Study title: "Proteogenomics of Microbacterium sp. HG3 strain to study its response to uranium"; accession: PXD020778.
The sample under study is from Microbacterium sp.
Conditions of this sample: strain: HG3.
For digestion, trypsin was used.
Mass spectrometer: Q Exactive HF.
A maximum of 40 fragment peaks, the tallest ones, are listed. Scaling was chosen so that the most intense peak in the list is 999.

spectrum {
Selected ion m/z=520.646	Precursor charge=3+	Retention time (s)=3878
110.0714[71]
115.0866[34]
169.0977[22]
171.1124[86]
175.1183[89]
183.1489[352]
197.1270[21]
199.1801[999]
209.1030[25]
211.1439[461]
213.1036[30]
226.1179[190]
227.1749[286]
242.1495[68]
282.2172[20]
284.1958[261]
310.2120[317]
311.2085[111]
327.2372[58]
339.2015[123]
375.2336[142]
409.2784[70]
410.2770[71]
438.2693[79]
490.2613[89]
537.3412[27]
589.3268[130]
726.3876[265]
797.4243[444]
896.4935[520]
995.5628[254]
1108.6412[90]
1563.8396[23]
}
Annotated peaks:
ion	m/z
y1	175.1183
y3	375.2336
y4	490.2613
y5	589.3268
y6	726.3876
y7	797.4243
y8	896.4935
y9	995.5628
y10	1108.6412
b2	227.1749
b3	284.1958
a2	199.1801
int. AP	169.0977
int. LG	171.1124
int. PL-CO	183.1489
int. AH	209.1030
int. PL	211.1439
int. GAP	226.1179
int. LGA	242.1495
int. PLV	310.2120
int. LGAP	339.2015
int. PLVV	409.2784
imm. H	110.0714
Rank 1: LLGAPLVVAHVDVTR 0.99
Modified residues: none; Elemental formula: C71H122N20O19; Share of listed intensity explained: 92%; Bonds covered: 11 of 14; Measured neutral mass: 1558.916 Da; Order not shown by the fragments: A4-P5, V13-T14